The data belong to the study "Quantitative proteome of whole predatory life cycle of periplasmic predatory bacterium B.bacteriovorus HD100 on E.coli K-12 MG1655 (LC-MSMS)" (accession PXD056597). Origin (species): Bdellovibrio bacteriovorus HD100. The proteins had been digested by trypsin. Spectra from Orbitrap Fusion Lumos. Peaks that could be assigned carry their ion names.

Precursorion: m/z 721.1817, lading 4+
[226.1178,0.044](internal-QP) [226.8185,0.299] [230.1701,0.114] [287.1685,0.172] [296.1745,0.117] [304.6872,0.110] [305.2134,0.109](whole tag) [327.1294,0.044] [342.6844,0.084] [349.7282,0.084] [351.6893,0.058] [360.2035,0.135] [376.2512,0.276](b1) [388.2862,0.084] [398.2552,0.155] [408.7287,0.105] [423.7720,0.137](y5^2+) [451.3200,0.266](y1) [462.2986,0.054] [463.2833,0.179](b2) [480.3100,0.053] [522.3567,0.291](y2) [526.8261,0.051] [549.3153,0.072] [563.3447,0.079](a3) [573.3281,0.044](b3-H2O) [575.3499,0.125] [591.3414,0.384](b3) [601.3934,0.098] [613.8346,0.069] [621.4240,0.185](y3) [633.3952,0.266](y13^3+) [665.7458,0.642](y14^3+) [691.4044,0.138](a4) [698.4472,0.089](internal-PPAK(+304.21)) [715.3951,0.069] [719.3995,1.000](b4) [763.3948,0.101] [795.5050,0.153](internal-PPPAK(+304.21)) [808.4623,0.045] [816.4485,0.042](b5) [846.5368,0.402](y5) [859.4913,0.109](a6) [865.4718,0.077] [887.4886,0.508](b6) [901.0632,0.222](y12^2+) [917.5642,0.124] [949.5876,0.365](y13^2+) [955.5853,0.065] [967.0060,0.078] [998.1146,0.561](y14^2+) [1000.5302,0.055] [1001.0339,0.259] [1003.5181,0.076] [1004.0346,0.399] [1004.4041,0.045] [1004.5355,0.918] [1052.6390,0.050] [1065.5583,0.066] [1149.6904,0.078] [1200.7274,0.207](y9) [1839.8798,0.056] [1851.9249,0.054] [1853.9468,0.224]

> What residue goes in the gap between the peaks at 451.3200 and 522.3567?
The match is alanine (A): gap 71.0367, residue mass 71.0371.

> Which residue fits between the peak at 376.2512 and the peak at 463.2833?
A difference of 87.0321 is observed; it matches serine (S), residue mass 87.0320.

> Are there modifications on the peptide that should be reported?
Yes, report a TMTpro tag on the N-terminus, a TMTpro tag on K11 and a TMTpro tag on K20.

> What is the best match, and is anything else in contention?
(+304.21)-ASQQPAPPPAK(+304.21)PSVAPQVAK(+304.21), 0.99

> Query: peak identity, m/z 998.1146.
m/z 998.1146 is due to y14^2+, that is, the last 14 residues (PPPAKPSVAPQVAK), charge 2+.

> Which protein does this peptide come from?
Uncharacterized protein (Bd2871, Q6MJB0), residues 56 to 75.

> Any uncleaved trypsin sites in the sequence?
None were missed.

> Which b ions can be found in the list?
b1, b2, b3, b4, b5 and b6.